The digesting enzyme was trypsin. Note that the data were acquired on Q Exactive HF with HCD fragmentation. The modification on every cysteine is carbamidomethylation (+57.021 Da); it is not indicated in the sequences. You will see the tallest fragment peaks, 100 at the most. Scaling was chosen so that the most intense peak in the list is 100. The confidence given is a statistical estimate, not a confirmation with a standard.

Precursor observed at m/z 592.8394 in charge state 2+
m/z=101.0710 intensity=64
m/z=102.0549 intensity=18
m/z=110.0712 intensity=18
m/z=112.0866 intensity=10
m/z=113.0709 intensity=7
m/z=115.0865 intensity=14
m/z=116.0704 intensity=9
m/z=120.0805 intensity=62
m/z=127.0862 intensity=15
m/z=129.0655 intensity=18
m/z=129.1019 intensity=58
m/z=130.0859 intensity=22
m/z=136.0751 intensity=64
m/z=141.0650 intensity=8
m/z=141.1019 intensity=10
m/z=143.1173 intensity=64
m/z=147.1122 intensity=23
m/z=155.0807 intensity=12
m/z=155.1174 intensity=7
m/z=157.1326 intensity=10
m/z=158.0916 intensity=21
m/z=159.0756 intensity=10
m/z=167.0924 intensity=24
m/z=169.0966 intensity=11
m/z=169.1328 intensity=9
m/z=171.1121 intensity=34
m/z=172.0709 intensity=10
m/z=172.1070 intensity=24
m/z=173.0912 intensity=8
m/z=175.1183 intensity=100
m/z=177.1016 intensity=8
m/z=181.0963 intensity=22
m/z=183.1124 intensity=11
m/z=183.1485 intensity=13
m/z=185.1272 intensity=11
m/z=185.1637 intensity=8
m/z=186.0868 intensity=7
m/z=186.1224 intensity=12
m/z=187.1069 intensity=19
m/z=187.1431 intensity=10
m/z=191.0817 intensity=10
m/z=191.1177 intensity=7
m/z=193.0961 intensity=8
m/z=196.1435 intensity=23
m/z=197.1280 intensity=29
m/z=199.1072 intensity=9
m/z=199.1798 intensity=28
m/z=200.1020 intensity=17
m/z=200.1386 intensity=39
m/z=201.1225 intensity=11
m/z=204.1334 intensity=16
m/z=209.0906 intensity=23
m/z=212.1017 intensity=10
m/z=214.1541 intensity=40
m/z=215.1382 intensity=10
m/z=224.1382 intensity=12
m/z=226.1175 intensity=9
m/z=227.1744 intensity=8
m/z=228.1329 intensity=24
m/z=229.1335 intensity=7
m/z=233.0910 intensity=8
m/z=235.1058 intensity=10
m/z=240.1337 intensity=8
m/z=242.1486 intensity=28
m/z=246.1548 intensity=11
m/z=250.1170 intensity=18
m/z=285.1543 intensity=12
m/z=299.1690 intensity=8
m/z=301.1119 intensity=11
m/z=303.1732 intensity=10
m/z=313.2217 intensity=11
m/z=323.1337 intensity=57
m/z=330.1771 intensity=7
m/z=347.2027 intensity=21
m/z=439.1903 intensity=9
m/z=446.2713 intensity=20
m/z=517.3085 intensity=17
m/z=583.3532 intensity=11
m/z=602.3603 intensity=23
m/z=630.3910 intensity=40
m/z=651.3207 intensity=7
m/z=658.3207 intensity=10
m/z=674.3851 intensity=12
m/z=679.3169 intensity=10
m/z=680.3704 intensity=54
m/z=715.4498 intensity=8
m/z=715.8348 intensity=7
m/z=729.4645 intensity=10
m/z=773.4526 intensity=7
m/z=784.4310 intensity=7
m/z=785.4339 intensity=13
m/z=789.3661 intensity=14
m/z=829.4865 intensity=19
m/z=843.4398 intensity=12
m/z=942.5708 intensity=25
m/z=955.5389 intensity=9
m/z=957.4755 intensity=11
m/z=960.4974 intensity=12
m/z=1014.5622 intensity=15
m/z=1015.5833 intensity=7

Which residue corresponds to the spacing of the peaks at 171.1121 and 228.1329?
The interval measures 57.0208 and matches glycine (G), residue mass 57.0215.

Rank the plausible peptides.
VAGNNVLTLGAR
Probability correct: 0.99
Lower-ranked matches: none close

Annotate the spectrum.
| m/z | ion |
|---|---|
| 112.0866 | imm R-NH3 |
| 143.1173 | a2 |
| 158.0916 | y1-NH3 |
| 171.1121 | b2 |
| 175.1183 | y1 |
| 200.1386 | a3 |
| 228.1329 | b3 |
| 229.1335 | b3 iso1 |
| 242.1486 | internal LGA |
| 246.1548 | y2 |
| 303.1732 | y3 |
| 439.1903 | b5-NH3 |
| 517.3085 | y5 |
| 630.3910 | y6 |
| 729.4645 | y7 |
| 1014.5622 | y10 |

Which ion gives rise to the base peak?
The signal at m/z 175.1183 is annotated y1: the last residue (R), charge 1+.

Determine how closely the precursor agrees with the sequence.
m/z (calc) = 592.8409; error = -2.6 ppm.